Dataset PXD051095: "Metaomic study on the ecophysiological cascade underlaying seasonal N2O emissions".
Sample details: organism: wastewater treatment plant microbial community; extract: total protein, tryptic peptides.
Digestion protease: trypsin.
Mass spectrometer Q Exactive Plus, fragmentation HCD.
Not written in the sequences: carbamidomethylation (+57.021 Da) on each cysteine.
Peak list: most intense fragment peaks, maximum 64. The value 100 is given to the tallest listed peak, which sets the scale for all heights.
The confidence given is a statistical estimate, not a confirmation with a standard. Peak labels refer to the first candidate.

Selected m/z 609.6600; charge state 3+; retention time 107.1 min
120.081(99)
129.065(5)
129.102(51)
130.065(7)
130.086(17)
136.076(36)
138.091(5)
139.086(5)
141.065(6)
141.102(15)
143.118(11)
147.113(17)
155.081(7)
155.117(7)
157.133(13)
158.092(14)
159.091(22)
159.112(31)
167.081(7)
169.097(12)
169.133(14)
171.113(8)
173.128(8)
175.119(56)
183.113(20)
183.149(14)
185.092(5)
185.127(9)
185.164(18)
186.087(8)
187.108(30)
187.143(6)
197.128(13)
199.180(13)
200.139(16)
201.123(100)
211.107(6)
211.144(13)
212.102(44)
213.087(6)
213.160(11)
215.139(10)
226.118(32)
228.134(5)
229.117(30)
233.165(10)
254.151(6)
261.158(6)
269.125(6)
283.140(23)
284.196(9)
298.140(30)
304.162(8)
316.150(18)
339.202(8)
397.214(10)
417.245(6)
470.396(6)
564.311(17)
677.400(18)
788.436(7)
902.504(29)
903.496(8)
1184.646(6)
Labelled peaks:
- y1 +R, 175.12
- y2 +E, 304.16
- y3 +L, 417.25
- y4 +F, 564.31
- y5 +I, 677.40
- y5²⁺, 339.20
- y7 +PQ, 902.50
- y10 +PNA, 1184.65
- b2 +DL, 229.12
- b3 +S, 316.15
- y1-NH3, 158.09
- y6-NH3, 788.44
- b2-H2O, 211.11
- b3-H2O, 298.14
- b4-H2O, 397.21
- a2, 201.12
- int(AP-CO), 141.10
- int(SV-CO), 159.11
- int(AP), 169.10
- int(VP-CO), 169.13
- int(NA), 186.09
- int(SV), 187.11
- int(VP), 197.13
- int(PN), 212.10
- int(PQ), 226.12
- int(IF-CO), 233.17
- int(IF), 261.16
- int(PNA), 283.14
- Imm-F, 120.08
Candidate: DLSVEVPNAPQIFLER (prob. 0.99)
PTMs: none; Monoisotopic mass: 1825.9574 Da; Matched intensity: 63%; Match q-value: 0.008; Protein: Protein-export protein SecB (secB, A0A5S4EMZ9); Protein positions: 23-38; Stretches of unproven order: D1-L2, V4-V6, P7-A9, P10-Q11